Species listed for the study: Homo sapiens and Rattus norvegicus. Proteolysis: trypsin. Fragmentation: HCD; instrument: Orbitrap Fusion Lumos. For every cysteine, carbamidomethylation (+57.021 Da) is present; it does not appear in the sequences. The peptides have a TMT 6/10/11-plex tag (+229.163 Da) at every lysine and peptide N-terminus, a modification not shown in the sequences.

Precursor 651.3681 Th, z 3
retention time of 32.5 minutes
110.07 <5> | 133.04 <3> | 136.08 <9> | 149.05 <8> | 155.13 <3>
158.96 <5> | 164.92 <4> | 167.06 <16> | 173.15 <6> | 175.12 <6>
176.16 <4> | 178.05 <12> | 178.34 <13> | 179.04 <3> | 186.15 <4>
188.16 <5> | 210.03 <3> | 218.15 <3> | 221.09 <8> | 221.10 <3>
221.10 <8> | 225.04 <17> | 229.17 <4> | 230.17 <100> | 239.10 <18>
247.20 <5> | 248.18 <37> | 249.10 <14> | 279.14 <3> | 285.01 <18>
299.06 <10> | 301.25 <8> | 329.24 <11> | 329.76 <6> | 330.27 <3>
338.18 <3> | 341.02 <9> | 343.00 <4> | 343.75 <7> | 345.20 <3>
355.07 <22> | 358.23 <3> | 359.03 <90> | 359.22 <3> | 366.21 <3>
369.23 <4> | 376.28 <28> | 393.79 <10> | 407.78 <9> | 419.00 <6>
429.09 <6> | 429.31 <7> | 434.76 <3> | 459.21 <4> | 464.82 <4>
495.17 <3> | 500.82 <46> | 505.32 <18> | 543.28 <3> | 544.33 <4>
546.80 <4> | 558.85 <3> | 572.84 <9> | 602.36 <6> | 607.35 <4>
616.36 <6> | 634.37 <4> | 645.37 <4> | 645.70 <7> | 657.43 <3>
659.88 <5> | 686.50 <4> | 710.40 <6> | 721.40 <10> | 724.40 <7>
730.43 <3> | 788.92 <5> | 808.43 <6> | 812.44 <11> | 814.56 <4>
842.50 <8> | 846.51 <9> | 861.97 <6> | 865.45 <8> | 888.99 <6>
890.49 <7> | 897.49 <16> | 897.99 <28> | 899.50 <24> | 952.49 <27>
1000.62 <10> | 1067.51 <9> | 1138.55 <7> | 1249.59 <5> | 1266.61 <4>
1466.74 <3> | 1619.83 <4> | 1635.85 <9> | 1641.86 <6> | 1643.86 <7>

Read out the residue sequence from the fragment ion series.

The precursor ion at m/z 651.3681 carries charge 3+, so its neutral mass is 1951.082 Da.

Stepping through the y ions from the C-terminus, beginning from water plus a proton (19.018):
y1 376.28: +357.26 = K(+229.16)
y2 505.32: +129.04 = E
y3 634.37: +129.05 = E
y4 721.40: +87.03 = S
y5 808.43: +87.03 = S
y6 865.45: +57.02 = G
y7 952.49: +87.04 = S
y8 1067.51: +115.02 = D
y9 1138.55: +71.04 = A
y10 1266.61: +128.06 = Q
From the last y ion to the intact peptide (MH+): 685.48 = a gap (could be K(+229.16) + V, after taking off the terminal +229.16, in either order)

The b series goes from the N-terminus, and its starting value is a proton (1.007):
b1 329.24: +328.23 = V with the terminal +229.16
b2 686.50: +357.26 = K(+229.16)
b3 814.56: +128.06 = Q
b(n) 1000.62: +186.06 = a gap (could be W, or A + D, or E + G, in either order)

The sequence assigned to this spectrum is VKQADSGSSEEK, and its computed mass is 1951.083 Da.

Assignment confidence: almost certain, 99%
Peak identities: 230.17 -> cleaved tag; 301.25 -> a1; 329.24 -> b1; 343.75 -> b2(2+); 376.28 -> y1; 407.78 -> b3(2+); 500.82 -> b5(2+); 505.32 -> y2; 544.33 -> b6(2+); 572.84 -> b7(2+); 607.35 -> b8-18(2+); 616.36 -> b8(2+); 634.37 -> y3; 645.37 -> prec-18(3+); 645.70 -> prec-17(3+); 659.88 -> b9(2+); 686.50 -> b2; 721.40 -> y4; 724.40 -> b10(2+); 788.92 -> b11(2+); 808.43 -> y5; 812.44 -> y11(2+); 814.56 -> b3; 865.45 -> y6; 952.49 -> y7; 1000.62 -> b5; 1067.51 -> y8; 1138.55 -> y9; 1249.59 -> y10-17; 1266.61 -> y10